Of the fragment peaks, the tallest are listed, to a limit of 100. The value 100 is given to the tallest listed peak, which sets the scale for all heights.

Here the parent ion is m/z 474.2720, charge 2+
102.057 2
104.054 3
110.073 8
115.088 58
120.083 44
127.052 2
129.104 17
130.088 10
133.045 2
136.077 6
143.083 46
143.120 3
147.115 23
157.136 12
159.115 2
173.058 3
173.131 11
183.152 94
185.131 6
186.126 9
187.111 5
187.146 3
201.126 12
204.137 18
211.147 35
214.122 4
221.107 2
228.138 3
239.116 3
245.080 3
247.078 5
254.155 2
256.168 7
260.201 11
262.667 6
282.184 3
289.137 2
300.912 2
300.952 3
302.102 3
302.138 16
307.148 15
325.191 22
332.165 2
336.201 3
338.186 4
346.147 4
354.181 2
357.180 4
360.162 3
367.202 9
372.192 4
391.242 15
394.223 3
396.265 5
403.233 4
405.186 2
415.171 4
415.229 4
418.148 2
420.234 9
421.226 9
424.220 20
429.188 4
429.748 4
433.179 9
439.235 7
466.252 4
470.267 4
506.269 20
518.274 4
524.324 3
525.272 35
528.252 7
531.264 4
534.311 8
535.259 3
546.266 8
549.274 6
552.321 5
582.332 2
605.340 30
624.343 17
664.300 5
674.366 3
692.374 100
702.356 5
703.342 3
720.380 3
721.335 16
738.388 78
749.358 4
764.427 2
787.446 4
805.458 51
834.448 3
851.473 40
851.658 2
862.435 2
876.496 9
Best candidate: AALSVDMLK
Match probability: 99%
Modifications: none | Formula: C41H74N10O13S | Matched intensity: 40% | Bond coverage: 8 of 8 | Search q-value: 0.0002 | Observed mass: 946.529 Da | Residues the ladder does not order: none
Peak labels:
m/z 104.054: imm M
m/z 115.088: a2
m/z 129.104: y1-H2O
m/z 130.088: y1-NH3
m/z 143.083: b2
m/z 147.115: y1
m/z 256.168: b3
m/z 260.201: y2
m/z 302.138: int. SVD
m/z 325.191: b4-H2O
m/z 346.147: int. VDM
m/z 360.162: int. DML
m/z 391.242: y3
m/z 394.223: y7-H2O^2
m/z 403.233: y7^2
m/z 429.748: y8-H2O^2
m/z 433.179: int. SVDM
m/z 506.269: y4
m/z 605.340: y5
m/z 674.366: y6-H2O
m/z 692.374: y6
m/z 787.446: y7-H2O
m/z 805.458: y7
m/z 876.496: y8
Probable co-eluting peptide: SLHTLFGDELC[Carbamidomethyl]K, charge 3, m/z 473.91; its peaks: b2 201.126, y2 307.148, b3 338.186, y3 420.234, b4 439.235, y4 549.274, b5 552.321

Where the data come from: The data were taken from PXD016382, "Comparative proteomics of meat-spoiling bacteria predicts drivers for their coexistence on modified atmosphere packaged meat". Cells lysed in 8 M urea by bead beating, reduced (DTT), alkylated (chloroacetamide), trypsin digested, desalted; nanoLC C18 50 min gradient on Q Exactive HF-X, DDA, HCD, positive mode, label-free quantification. The sample: material: bacterial cells; medium: meat simulation medium; time: exponential growth phase. Enzyme used for proteolysis: trypsin. Instrument: Q Exactive HF-X (fragmentation by HCD).